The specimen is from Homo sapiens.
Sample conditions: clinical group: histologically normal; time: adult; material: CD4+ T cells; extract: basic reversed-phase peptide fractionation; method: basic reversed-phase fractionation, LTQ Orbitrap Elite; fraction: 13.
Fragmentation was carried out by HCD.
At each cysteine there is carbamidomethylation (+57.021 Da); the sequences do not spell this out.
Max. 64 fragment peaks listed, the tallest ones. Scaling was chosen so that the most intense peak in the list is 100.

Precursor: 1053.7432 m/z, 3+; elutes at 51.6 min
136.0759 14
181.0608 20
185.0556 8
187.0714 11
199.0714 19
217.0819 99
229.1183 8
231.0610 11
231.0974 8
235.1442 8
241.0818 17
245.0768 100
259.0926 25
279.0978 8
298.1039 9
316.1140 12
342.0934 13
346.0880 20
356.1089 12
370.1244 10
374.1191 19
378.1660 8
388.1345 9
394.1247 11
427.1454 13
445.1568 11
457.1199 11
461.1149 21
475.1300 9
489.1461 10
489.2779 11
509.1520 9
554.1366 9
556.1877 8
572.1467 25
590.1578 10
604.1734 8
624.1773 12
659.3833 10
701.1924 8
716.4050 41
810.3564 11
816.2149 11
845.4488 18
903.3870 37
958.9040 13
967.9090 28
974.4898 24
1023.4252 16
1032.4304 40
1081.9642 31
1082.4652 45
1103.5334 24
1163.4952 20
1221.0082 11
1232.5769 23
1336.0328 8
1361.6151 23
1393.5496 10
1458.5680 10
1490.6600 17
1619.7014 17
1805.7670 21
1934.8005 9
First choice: DEEDDDDYVEEGEEEEEEEEGGLRGEK, probability 99%
Protein match: Acidic leucine-rich nuclear phosphoprotein 32 family member E (ANP32E, Q9BTT0) | Protein positions: 228-254 | Protein's organism: Homo sapiens | Observed mass: 3158.208 Da
Annotated peaks:
136.08 immonium Y
187.07 int EG
217.08 a2
229.12 int VE
231.06 int DD
231.10 int EE-CO
241.08 int EE-H2O
245.08 b2
259.09 int EE
279.10 int DY
298.10 int EEG-H2O
316.11 int EEG
346.09 int DDD
356.11 b3-H2O
370.12 int EEE-H2O
374.12 b3
378.17 int DYV
388.13 int EEE
394.12 int DDY
445.16 int EEGE
461.11 int DDDD
475.13 int EDDD
489.15 b4
489.28 y4
509.15 int DDDY
604.17 b5
659.38 y6
701.19 b6-H2O
716.41 y7
810.36 y14 2+
816.21 b7-H2O
845.45 y8
903.39 y16 2+
958.90 y17-H2O 2+
967.91 y17 2+
974.49 y9
1023.43 y18-H2O 2+
1032.43 y18 2+
1081.96 y19 2+
1082.47 y19 2+ iso1
1103.53 y10
1163.50 y20 2+
1221.01 y21 2+
1232.58 y11
1336.03 y23 2+
1361.62 y12
1393.55 y24 2+
1490.66 y13
1619.70 y14
1805.77 y16
1934.80 y17